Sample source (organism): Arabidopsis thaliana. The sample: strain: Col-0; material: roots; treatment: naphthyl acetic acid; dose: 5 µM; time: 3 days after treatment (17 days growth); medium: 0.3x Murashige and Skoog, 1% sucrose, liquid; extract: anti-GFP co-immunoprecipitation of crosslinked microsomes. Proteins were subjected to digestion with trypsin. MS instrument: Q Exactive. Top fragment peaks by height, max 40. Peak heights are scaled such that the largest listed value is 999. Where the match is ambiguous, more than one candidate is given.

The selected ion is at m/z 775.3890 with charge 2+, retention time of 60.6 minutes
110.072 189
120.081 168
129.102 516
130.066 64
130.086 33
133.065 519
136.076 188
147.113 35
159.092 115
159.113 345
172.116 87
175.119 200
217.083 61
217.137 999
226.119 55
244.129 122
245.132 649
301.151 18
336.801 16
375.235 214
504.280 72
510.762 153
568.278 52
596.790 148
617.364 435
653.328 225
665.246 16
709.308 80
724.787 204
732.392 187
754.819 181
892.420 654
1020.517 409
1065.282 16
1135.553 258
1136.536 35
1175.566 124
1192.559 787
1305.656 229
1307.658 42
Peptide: MLIGN(deam)KC(cam)DLESIR, probability 0.99
Molecular formula: C64H112N18O22S2; Theoretical neutral mass: 1548.7640 Da; Bonds covered: 10 of 12; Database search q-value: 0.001; Measured neutral mass: 1548.763 Da; Residues whose order the peaks leave open: M1-L2, S11-I12
Matched peaks:
110.072 189 unassigned
120.081 168 unassigned
129.102 516 unassigned
130.066 64 unassigned
130.086 33 unassigned
133.065 519 unassigned
136.076 188 unassigned
147.113 35 unassigned
159.092 115 unassigned
159.113 345 unassigned
172.116 87 unassigned
175.119 200 y1
217.083 61 internal ES
217.137 999 a2
226.119 55 unassigned
244.129 122 internal N(deam)K
245.132 649 b2
301.151 18 internal GN(deam)K
336.801 16 unassigned
375.235 214 y3
504.280 72 y4
510.762 153 y8++
568.278 52 y9++
596.790 148 y10++
617.364 435 y5
653.328 225 y11++
665.246 16 unassigned
709.308 80 unassigned
724.787 204 unassigned
732.392 187 y6
754.819 181 unassigned
892.420 654 y7
1020.517 409 y8
1065.282 16 unassigned
1135.553 258 y9
1136.536 35 unassigned
1175.566 124 b10
1192.559 787 y10
1305.656 229 y11
1307.658 42 unassigned